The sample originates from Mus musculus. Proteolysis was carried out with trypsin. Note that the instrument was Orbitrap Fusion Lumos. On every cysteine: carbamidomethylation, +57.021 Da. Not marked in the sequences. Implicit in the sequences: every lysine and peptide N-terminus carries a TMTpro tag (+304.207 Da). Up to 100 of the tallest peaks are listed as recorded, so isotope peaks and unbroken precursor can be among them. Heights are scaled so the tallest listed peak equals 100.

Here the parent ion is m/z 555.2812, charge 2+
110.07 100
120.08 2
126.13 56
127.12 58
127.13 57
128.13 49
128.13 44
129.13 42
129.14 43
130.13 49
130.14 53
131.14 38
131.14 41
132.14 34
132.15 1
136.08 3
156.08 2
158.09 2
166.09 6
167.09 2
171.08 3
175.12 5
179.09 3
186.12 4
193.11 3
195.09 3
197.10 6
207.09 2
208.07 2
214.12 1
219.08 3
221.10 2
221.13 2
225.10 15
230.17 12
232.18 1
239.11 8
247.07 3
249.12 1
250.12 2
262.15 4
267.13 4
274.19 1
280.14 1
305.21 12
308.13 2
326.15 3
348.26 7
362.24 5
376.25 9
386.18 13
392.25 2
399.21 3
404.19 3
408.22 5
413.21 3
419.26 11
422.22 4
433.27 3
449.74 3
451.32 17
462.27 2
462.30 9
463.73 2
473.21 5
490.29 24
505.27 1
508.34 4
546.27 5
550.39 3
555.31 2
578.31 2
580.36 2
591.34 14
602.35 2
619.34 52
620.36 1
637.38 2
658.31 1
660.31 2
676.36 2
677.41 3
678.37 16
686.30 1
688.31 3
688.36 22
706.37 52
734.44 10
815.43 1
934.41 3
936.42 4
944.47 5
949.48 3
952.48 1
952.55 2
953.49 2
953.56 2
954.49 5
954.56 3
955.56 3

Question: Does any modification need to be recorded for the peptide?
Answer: The answer is no.

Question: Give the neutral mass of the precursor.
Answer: 1108.548 Da, calculated as (m/z − 1.00728) × 2.

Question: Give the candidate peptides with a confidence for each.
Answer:
1. GGAESHTF, probability 99%

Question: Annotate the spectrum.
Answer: H immonium = 110.07; F immonium = 120.08; tag reporter = 126.13; tag reporter = 127.12; tag reporter = 127.13; tag reporter = 128.13; tag reporter = 128.13; tag reporter = 129.13; tag reporter = 129.14; tag reporter = 130.13; tag reporter = 130.14; tag reporter = 131.14; tag reporter = 131.14; tag reporter = 132.14; tag reporter = 132.15; y1 = 166.09; internal-SH-CO = 197.10; internal-SH-H2O = 207.09; internal-HT-H2O = 221.10; internal-SH = 225.10; internal-HT = 239.11; y2-H2O = 249.12; y2 = 267.13; tag ion = 305.21; internal-SHT-H2O = 308.13; internal-SHT = 326.15; b1 = 362.24; y3-H2O = 386.18; y3 = 404.19; b6-H2O++ = 413.21; b2 = 419.26; b6++ = 422.22; a3 = 462.30; b7-H2O++ = 463.73; y4-H2O = 473.21; b3 = 490.29; prec-H2O++ = 546.27; a4 = 591.34; b4 = 619.34; a5 = 678.37; b5-H2O = 688.36; b5 = 706.37; b7 = 944.47

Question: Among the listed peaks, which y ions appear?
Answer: y1, y2 and y3.